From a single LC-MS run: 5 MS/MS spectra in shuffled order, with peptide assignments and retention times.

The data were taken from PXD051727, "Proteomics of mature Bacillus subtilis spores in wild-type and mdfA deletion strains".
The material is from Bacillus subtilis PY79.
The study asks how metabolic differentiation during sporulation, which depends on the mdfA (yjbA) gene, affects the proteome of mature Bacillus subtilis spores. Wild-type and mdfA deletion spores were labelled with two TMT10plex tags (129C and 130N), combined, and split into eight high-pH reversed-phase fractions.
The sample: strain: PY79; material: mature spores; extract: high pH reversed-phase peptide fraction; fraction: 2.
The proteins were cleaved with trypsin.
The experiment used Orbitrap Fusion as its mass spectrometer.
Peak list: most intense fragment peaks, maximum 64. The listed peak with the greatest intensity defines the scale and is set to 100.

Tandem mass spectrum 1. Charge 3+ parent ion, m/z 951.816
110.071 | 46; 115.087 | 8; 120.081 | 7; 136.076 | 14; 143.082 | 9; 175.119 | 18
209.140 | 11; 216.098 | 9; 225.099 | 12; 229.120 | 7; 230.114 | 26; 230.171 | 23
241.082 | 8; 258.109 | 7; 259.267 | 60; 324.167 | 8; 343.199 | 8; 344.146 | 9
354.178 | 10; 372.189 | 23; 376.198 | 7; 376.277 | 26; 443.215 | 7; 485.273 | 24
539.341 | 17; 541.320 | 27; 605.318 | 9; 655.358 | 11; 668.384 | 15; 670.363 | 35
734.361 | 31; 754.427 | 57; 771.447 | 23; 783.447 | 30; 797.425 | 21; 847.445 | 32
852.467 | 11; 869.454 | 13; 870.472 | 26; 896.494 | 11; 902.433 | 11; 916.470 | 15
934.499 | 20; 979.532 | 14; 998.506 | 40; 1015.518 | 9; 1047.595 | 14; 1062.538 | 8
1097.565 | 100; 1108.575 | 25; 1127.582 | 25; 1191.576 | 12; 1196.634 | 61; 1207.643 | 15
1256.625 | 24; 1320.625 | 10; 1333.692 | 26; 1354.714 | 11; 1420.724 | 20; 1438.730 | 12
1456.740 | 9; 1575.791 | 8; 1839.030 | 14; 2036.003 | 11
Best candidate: [+229.1629]-M[+15.9949]LN[+0.9840]ELSQEELSHVVEDVYVFAR
Posterior probability: 0.98
Ions assigned: 110.071 is H immonium | 120.081 is F immonium | 136.076 is Y immonium | 175.119 is y1 | 216.098 is int(SQ) | 225.099 is int(SH) | 229.120 is int(LN[+0.9840]) | 230.114 is int(QE-CO) | 230.171 is tag ion | 258.109 is int(QE) | 324.167 is int(SHV) | 344.146 is int(VED) | 376.198 is y3-NH3 | 443.215 is int(VVED) | 541.320 is b3-CH4SO | 605.318 is b3 | 655.358 is y5 | 670.363 is b4-CH4SO | 734.361 is b4 | 754.427 is y6 | 783.447 is b5-CH4SO | 847.445 is b5 | 869.454 is y7 | 916.470 is b6-H2O | 998.506 is y8 | 1062.538 is b7 | 1097.565 is y9 | 1127.582 is b8-CH4SO | 1191.576 is b8 | 1196.634 is y10 | 1256.625 is b9-CH4SO | 1320.625 is b9 | 1333.692 is y11 | 1420.724 is y12 | 1456.740 is b11-CH4SO | 2036.003 is b16-CH4SO
RT: 109.9 min

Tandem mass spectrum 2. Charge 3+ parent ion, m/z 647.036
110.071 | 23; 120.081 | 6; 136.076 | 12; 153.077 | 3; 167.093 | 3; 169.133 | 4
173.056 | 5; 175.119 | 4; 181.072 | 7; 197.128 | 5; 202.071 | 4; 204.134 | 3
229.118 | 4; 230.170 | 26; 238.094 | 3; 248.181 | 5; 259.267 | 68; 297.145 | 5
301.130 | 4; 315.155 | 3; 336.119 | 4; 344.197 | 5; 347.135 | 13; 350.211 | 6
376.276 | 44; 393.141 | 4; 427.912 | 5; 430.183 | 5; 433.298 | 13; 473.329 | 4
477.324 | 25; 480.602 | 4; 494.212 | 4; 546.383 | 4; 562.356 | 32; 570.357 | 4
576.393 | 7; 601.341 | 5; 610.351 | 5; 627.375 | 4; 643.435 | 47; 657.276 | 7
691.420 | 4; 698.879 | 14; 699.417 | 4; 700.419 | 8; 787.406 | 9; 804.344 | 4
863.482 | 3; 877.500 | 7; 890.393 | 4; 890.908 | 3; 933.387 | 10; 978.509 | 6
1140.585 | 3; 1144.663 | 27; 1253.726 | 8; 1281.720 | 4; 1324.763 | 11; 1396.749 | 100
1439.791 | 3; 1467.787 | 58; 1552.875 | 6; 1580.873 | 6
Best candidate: [+229.1629]-EIEADK[+229.1629]HDAIILN
Posterior probability: 0.90
Ions assigned: 110.071 is H immonium | 229.118 is y2-NH3 | 230.170 is tag ion | 601.341 is b3 | 610.351 is int(DK[+229.1629]H) | 698.879 is b8^2+ | 787.406 is b5 | 1144.663 is b6 | 1253.726 is a7 | 1281.720 is b7 | 1396.749 is b8 | 1439.791 is a9 | 1467.787 is b9 | 1552.875 is a10 | 1580.873 is b10
RT: 55.3 min

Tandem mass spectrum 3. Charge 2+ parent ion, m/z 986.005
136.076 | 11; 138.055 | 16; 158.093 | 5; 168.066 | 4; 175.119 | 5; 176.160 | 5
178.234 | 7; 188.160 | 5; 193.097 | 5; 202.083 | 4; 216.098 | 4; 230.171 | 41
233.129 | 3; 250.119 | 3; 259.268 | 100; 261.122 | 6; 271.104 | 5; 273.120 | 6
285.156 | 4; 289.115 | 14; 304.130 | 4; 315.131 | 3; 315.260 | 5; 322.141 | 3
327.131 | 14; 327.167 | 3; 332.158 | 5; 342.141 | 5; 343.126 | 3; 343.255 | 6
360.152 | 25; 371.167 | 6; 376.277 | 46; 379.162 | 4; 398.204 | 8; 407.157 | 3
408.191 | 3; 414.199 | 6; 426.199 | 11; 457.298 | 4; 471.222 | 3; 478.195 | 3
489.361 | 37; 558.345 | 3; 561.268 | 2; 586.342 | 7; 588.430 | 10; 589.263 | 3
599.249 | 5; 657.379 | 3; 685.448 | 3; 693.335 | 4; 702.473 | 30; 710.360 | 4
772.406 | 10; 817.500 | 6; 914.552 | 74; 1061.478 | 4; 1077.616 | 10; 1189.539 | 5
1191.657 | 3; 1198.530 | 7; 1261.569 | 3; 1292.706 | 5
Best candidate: SSNAVGYTNYPDNVIK[+229.1629]
Posterior probability: 0.99
Ions assigned: 136.076 is Y immonium | 202.083 is int(SN) | 216.098 is int(TN) | 230.171 is tag ion | 261.122 is a3 | 271.104 is b3-H2O | 273.120 is int(SNA) | 285.156 is int(NAV) | 289.115 is b3 | 304.130 is int(GYT-H2O) | 322.141 is int(GYT) | 327.131 is int(PDN) | 332.158 is a4 | 342.141 is b4-H2O | 343.126 is b4-NH3 | 360.152 is b4 | 376.277 is y1 | 379.162 is int(YTN) | 426.199 is int(PDNV) | 489.361 is y2 | 588.430 is y3 | 685.448 is y4-NH3 | 702.473 is y4 | 817.500 is y5 | 914.552 is y6 | 1077.616 is y7 | 1191.657 is y8 | 1292.706 is y9
RT: 51.0 min

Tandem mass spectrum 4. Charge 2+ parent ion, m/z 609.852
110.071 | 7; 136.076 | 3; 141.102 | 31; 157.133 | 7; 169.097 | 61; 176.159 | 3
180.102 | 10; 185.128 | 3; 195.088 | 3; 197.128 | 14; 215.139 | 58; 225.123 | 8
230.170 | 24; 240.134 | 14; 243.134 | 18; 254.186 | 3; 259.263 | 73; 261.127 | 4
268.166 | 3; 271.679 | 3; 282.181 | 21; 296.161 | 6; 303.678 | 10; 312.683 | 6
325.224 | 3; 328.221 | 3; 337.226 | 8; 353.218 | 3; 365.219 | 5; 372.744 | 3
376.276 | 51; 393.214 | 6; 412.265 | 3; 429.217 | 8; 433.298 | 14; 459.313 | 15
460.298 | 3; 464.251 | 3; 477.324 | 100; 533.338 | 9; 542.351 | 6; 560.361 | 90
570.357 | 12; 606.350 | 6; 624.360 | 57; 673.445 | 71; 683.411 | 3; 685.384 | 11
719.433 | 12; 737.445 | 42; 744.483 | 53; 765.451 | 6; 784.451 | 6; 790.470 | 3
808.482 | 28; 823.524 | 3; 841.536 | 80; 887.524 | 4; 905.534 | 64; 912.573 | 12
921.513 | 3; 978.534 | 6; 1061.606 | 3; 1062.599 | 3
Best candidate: EIAPALM[+15.9949]TK[+229.1629]
Posterior probability: 0.99
Ions assigned: 215.139 is a2 | 225.123 is b2-H2O | 230.170 is tag ion | 240.134 is int(APA) | 243.134 is b2 | 282.181 is int(IAP) | 296.161 is b3-H2O | 353.218 is int(IAPA) | 376.276 is y1 | 393.214 is b4-H2O | 429.217 is int(PALM[+15.9949]) | 459.313 is y2-H2O | 460.298 is y2-NH3 | 464.251 is b5-H2O | 477.324 is y2 | 560.361 is y3-CH4SO | 606.350 is y3-H2O | 624.360 is y3 | 673.445 is y4-CH4SO | 719.433 is y4-H2O | 737.445 is y4 | 744.483 is y5-CH4SO | 790.470 is y5-H2O | 808.482 is y5 | 841.536 is y6-CH4SO | 887.524 is y6-H2O | 905.534 is y6 | 912.573 is y7-CH4SO
RT: 39.3 min

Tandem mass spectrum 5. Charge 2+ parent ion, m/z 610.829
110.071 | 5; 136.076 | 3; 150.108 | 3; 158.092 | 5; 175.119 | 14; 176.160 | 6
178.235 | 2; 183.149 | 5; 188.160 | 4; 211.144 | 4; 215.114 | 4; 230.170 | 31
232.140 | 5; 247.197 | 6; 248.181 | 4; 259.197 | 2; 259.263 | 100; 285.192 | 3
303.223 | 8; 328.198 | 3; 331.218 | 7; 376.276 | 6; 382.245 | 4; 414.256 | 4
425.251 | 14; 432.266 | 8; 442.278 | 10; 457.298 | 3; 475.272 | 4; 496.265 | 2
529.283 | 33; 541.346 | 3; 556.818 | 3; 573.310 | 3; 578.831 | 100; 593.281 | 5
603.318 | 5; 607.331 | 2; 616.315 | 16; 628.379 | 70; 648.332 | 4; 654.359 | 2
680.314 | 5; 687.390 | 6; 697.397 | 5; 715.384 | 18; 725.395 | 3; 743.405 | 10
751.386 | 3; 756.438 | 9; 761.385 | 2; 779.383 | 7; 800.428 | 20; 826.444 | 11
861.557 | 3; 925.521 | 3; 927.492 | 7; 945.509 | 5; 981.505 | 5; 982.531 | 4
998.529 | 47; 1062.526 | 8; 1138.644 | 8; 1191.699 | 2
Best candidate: [+229.1629]-TM[+15.9949]N[+0.9840]SVPLGR
Posterior probability: 0.99
Ions assigned: 158.092 is y1-NH3 | 175.119 is y1 | 215.114 is y2-NH3 | 230.170 is tag ion | 232.140 is y2 | 303.223 is a1 | 328.198 is y3-NH3 | 331.218 is b1 | 414.256 is b2-CH4SO | 425.251 is y4-NH3 | 442.278 is y4 | 529.283 is b3-CH4SO | 541.346 is y5 | 578.831 is prec-CH4SO^2+ | 593.281 is b3 | 616.315 is b4-CH4SO | 628.379 is y6 | 680.314 is b4 | 715.384 is b5-CH4SO | 725.395 is y7-H2O | 743.405 is y7 | 751.386 is a5 | 779.383 is b5 | 826.444 is y8-CH4SO | 925.521 is b7-CH4SO
RT: 30.5 min